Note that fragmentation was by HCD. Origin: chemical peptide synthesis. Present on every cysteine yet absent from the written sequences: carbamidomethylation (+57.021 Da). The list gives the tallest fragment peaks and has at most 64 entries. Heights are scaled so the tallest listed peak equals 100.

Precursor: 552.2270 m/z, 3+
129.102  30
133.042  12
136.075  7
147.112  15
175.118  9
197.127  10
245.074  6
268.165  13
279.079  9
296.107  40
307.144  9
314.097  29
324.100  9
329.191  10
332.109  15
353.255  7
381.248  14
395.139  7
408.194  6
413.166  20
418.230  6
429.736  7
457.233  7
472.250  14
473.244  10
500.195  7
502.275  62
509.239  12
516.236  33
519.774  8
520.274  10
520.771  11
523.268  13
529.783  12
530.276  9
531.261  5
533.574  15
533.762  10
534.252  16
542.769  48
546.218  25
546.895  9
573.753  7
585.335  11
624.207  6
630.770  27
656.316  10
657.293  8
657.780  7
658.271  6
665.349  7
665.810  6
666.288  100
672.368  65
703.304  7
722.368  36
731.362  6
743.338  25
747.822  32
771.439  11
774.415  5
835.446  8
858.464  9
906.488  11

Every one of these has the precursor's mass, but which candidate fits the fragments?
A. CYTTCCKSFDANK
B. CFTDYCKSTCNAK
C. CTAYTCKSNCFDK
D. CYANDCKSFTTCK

CYANDCKSFTTCK, option D. Count of matched b and y ions: 4 for A, 2 for B, 2 for C and 14 for D.

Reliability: secure
Peak assignments: y1 (147.112) | y2 (307.144) | y3 (408.194) | y4 (509.239) | y5 (656.316) | y6 (743.338) | y8++ (516.236) | y9++ (573.753) | y10++ (630.770) | y11++ (666.288) | y12++ (747.822) | b2 (324.100) | b3 (395.139) | b5 (624.207) | y1-H2O (129.102) | y11-H2O++ (657.293) | y11-NH3++ (657.780) | a1 (133.042) | a2 (296.107) | parent-H2O+++ (546.218) | imm(Y) (136.075)